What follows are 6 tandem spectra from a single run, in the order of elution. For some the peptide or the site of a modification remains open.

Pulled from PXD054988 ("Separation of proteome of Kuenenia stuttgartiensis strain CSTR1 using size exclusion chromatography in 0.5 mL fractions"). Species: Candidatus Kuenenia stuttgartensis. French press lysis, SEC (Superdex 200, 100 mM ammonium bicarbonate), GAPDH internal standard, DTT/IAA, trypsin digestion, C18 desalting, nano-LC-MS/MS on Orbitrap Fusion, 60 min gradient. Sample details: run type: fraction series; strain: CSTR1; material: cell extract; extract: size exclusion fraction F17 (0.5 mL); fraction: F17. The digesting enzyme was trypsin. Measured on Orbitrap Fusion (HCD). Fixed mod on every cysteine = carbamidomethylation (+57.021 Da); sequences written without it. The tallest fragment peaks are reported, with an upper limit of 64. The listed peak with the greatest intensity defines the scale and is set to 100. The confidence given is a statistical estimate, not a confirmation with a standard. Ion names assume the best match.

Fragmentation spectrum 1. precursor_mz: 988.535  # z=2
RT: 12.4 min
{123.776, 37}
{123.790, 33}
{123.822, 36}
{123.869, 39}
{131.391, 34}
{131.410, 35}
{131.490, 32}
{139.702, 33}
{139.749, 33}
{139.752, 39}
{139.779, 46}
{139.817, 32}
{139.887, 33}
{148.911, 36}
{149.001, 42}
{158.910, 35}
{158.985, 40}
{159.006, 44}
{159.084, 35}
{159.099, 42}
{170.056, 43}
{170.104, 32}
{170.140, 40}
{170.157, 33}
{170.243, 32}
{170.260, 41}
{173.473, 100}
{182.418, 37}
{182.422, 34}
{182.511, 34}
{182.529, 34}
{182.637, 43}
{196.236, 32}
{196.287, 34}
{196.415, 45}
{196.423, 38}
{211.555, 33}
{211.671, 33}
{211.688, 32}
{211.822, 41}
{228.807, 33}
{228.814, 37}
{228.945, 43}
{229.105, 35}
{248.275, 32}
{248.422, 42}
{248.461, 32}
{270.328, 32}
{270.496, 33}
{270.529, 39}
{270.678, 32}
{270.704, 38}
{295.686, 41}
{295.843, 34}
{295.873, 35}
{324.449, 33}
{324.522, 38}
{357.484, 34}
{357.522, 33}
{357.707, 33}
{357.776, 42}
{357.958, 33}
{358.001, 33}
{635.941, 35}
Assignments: nothing assigned
Proposed peptides: no confident match
Measured neutral mass: 1975.055 Da

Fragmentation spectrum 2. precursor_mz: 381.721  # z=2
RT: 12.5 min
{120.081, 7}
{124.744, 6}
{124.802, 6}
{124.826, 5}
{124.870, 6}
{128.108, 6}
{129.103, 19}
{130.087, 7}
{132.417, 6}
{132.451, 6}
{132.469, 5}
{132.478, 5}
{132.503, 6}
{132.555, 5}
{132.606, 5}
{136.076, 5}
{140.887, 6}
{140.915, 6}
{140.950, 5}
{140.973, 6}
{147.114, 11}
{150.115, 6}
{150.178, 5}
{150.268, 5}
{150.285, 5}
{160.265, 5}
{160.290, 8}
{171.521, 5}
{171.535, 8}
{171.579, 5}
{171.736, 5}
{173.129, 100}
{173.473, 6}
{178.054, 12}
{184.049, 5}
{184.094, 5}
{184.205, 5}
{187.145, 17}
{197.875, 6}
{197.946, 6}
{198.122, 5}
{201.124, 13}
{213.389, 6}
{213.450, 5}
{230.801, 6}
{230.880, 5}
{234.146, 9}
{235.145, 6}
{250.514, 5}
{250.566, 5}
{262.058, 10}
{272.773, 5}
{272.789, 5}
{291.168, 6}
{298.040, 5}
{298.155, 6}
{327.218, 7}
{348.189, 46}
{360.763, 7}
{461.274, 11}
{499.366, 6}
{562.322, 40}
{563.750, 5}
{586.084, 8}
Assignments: y1-H2O 129.10 | y1-NH3 130.09 | y1 147.11 | a2 173.13 | b2 201.12 | y2 234.15 | y3 291.17 | y4 348.19 | y5 461.27 | y6 562.32
Proposed peptides:
- TVTIGGSK, probability 0.95
Calculated mass: 761.4283 Da
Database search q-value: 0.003
Measured neutral mass: 761.427 Da

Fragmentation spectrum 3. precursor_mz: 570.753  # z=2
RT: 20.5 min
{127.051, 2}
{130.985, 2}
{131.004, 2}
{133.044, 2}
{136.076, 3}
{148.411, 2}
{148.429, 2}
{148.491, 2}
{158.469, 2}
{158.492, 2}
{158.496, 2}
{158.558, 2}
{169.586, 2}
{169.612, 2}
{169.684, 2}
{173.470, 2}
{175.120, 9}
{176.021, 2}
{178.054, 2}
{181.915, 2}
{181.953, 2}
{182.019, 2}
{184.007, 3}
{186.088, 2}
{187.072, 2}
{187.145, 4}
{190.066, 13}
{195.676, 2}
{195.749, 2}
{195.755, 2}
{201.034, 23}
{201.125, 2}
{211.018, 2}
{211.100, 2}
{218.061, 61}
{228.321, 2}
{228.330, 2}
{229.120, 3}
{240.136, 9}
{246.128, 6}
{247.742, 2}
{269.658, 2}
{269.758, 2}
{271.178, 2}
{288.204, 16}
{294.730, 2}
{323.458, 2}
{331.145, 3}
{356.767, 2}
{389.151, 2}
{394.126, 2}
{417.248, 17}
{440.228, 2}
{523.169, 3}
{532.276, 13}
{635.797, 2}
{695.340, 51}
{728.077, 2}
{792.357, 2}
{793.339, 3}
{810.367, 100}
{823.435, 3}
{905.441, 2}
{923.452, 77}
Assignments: nothing assigned
Proposed peptides: no confident match
Measured neutral mass: 1139.491 Da

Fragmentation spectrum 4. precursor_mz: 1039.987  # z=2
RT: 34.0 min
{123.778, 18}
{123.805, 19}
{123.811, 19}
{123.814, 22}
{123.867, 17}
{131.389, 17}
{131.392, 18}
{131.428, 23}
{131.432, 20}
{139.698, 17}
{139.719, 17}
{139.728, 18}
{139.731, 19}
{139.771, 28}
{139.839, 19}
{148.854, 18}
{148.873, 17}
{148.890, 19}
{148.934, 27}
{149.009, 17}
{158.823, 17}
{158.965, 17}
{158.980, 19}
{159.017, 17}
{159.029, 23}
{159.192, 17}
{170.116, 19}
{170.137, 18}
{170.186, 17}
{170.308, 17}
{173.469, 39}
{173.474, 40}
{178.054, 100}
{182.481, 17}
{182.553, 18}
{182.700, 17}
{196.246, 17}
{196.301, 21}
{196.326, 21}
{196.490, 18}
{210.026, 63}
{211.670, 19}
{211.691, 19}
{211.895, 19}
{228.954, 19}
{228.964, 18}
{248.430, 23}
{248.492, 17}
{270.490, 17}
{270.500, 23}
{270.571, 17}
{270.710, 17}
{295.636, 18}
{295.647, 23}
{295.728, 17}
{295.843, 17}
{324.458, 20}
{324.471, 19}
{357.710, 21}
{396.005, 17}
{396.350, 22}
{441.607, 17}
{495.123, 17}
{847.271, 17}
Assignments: nothing assigned
Proposed peptides: none found
Measured neutral mass: 2077.959 Da

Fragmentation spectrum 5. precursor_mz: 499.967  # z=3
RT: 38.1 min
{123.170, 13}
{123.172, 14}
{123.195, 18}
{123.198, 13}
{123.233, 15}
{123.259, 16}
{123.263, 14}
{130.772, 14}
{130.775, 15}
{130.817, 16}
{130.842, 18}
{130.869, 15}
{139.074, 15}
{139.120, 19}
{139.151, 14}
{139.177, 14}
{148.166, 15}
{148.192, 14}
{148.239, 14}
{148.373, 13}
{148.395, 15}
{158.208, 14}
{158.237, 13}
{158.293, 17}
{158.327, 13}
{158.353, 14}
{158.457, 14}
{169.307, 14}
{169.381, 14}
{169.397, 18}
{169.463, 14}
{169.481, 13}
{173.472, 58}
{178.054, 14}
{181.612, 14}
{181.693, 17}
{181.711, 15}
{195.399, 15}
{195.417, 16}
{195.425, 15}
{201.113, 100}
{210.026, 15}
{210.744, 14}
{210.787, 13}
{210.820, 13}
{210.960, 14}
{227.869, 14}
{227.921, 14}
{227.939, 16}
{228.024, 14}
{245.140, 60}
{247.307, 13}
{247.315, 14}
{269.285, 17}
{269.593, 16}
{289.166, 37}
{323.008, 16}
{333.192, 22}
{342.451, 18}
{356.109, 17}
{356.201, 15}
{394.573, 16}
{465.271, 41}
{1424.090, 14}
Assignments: nothing assigned
Proposed peptides: no peptide assigned
Measured neutral mass: 1496.879 Da

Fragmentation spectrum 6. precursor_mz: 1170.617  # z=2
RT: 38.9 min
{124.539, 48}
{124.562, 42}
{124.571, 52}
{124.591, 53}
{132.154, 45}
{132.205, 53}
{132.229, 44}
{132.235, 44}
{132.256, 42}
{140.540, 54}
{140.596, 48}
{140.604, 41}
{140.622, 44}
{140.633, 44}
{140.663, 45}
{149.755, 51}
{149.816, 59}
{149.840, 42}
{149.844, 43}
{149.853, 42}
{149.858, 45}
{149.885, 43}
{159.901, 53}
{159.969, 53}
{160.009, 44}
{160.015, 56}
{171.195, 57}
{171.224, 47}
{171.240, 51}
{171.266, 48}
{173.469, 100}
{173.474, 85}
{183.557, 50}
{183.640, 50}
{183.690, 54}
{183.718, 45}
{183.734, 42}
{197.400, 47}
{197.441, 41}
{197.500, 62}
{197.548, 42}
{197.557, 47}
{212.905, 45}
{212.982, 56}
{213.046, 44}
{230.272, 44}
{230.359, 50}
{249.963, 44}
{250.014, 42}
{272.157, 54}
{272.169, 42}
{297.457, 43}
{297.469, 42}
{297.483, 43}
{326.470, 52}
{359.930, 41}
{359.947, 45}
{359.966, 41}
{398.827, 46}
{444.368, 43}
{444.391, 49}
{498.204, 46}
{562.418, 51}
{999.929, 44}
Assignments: nothing assigned
Proposed peptides: unassigned
Measured neutral mass: 2339.219 Da